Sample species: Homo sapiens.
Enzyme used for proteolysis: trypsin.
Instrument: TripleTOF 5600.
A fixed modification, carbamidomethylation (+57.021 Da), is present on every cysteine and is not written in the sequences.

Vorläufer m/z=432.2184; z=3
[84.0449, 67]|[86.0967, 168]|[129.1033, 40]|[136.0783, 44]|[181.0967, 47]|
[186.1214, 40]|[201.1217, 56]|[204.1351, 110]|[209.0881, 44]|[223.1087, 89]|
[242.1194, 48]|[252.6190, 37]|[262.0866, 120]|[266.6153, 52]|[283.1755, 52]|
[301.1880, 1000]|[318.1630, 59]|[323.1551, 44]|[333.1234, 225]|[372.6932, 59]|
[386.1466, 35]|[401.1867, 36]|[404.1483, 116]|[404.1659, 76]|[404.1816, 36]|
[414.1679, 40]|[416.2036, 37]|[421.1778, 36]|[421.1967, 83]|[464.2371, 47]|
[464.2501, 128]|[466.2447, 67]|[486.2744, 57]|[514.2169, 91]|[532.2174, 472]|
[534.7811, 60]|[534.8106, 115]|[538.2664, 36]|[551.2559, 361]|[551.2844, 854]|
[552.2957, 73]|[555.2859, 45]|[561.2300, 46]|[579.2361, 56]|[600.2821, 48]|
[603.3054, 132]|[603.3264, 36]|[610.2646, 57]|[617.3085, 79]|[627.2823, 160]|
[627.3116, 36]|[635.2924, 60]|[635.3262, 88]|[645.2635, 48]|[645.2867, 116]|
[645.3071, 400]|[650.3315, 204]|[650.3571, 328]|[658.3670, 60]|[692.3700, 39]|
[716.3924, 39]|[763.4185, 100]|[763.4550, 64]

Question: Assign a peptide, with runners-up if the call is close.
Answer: TCAAQLVSYPGK
ID confidence: 99%

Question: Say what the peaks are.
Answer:
- y2, 204.14
- y3, 301.19
- y4, 464.25
- y5, 551.28
- y6, 650.36
- b2, 262.09
- b3, 333.12
- b4, 404.17
- b5, 532.22
- b6, 645.31
- y1-H2O, 129.10
- y3-H2O, 283.18
- b4-H2O, 386.15
- b5-H2O, 514.22
- a6, 617.31
- imm Q-NH3, 84.04
- imm L/I, 86.10
- imm Y, 136.08

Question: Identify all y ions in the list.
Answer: y2, y3, y4, y5 and y6.